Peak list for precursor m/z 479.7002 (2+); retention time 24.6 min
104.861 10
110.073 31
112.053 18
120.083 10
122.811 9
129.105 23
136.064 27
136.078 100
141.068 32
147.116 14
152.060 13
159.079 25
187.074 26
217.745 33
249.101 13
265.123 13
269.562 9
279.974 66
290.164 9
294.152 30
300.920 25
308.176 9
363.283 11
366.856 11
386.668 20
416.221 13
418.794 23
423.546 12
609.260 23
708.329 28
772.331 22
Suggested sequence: ADYEADM(+15.99)K (confidence 90%)
Mods: oxidation on M7
Intensity explained: 46%
Source protein: Polyribonucleotide nucleotidyltransferase (pnp, A0A1D2KHP7)
Taxon: Brochothrix thermosphacta
Observed mass: 957.386 Da
Annotation:
* 129.11 = y(1)-H2O
* 136.08 = Y immonium
* 147.12 = y(1)
* 159.08 = a(2)
* 187.07 = b(2)
* 294.15 = y(2)
* 386.67 = y(6)++
* 416.22 = y(4)-CH4SO
* 609.26 = y(5)
* 708.33 = y(6)-CH4SO
* 772.33 = y(6)

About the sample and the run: Sample conditions: material: bacterial cells; medium: meat simulation medium; time: exponential growth phase. The proteins were cleaved with trypsin. MS instrument: Q Exactive HF-X | fragmentation: HCD.